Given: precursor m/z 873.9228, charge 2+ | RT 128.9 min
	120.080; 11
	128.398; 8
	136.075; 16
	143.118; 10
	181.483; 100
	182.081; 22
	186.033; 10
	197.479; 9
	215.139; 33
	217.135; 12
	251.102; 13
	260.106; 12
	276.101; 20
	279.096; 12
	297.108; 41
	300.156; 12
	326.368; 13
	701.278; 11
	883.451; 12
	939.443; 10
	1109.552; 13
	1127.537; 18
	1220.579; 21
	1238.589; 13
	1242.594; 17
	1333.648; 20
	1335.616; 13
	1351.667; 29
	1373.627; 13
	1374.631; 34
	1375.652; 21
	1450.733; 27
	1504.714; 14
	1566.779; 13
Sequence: EIGLWFHPEELVDY
Conf.: 99%
Mods: none | Elemental formula: C84H115N17O24 | Theoretical neutral mass: 1745.8301 Da | Species: Homo sapiens | Observed mass: 1745.831 Da
Peak labels: immonium F 120.080 | immonium Y 136.075 | y1 182.081 | a2 215.139 | y2-H2O 279.096 | y2 297.108 | b3 300.156 | b7 883.451 | b9 1109.552 | b10-H2O 1220.579 | b10 1238.589 | b11-H2O 1333.648 | b11 1351.667 | b12 1450.733 | y12 1504.714

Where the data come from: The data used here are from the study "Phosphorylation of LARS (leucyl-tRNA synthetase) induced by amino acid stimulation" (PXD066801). Origin (species): Homo sapiens. The study asks which post-translational modifications leucyl-tRNA synthetase (LARS) acquires when cells are stimulated with amino acids, linked to its lysosomal, mTORC1-activating role. FLAG-tagged LARS expressed in HEK293T cells was affinity-purified after 24 h amino acid starvation or after 1 h amino acid restimulation, and the LARS gel band was analysed for phosphorylation. Sample details: strain: HEK293T; material: cells; genotype: overexpression of FLAG-tagged LARS; extract: anti-FLAG affinity purification, in-gel digest of LARS band. The sample was digested using trypsin. MS/MS acquired on Orbitrap Eclipse.